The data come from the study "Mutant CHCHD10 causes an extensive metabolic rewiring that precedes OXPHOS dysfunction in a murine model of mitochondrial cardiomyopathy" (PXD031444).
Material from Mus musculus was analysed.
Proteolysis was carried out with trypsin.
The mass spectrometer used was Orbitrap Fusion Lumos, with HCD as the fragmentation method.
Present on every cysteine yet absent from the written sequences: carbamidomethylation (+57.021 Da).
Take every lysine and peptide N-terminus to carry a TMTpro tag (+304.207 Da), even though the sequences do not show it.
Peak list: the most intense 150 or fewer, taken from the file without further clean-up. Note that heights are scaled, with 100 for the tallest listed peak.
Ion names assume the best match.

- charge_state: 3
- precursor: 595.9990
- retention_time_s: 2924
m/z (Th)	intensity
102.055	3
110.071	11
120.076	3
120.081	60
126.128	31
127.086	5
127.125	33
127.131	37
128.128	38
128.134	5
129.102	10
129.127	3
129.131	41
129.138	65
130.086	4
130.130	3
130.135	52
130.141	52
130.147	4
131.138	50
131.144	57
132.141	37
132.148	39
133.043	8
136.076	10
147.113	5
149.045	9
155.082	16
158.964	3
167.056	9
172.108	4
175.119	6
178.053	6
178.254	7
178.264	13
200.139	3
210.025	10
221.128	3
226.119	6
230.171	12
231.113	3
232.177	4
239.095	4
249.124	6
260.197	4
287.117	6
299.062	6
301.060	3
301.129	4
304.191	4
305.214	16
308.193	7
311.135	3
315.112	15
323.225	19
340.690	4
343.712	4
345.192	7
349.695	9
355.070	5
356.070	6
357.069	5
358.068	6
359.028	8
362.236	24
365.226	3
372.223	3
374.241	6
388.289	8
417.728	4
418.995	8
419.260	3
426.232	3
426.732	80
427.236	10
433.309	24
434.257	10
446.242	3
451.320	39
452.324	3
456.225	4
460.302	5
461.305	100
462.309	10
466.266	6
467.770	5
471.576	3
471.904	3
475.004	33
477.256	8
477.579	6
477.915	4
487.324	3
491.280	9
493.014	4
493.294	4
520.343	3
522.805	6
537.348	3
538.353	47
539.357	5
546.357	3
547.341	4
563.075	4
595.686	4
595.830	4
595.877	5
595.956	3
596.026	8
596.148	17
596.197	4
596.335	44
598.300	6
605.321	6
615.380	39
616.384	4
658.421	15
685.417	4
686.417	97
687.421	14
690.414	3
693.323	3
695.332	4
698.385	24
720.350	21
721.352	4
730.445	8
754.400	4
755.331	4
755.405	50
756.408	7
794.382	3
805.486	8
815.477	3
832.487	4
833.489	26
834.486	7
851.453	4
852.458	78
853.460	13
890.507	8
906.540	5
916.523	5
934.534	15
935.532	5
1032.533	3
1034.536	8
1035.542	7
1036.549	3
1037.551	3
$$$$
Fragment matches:
  451.320 y1
  538.353 y2
  698.385 y3
  349.695 y3++
  755.405 y4
  852.458 y5
  426.732 y5++
  477.256 y6++
  362.236 b1
  461.305 b2
  615.380 b4
  686.417 b5
  833.489 b6
  934.534 b7
  520.343 y2-H2O
  340.690 y3-H2O++
  417.728 y5-H2O++
  815.477 b6-H2O
  916.523 b7-H2O
  433.309 a2
  658.421 a5
  805.486 a6
  906.540 a7
  127.086 int PG-CO
  155.082 int PG
  221.128 int FT-CO
  226.119 int PGA
  231.113 int FT-H2O
  249.124 int FT
  315.112 int PGC
  120.081 imm F
  133.043 imm C(cam)
  305.214 cleaved tag
  126.128 reporter
  127.125 reporter
  127.131 reporter
  128.128 reporter
  128.134 reporter
  129.127 reporter
  129.131 reporter
  129.138 reporter
  130.130 reporter
  130.135 reporter
  130.141 reporter
  130.147 reporter
  131.138 reporter
  131.144 reporter
  132.141 reporter
  132.148 reporter
  427.236 y5++ isotope
  452.324 y1 isotope
  462.309 b2 isotope
  539.357 y2 isotope
  616.384 b4 isotope
  687.421 b5 isotope
  756.408 y4 isotope
  834.486 b6 isotope
  853.460 y5 isotope
  935.532 b7 isotope
Peptide matches:
- GVPGAFTPGCSK 99%
PTMs: only the fixed ones
Elemental formula: C67[13C]14H130N16[15N]4O22S
Monoisotopic mass: 1784.9740 Da
Mass error: +0.6 ppm
Intensity explained: 71%
Backbone bonds with an ion: 10 of 11
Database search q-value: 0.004
Taxon: Mus musculus
Measured neutral mass: 1784.975 Da
Specificity: one end was not made by the enzyme
Stretches of unproven order: P3-G4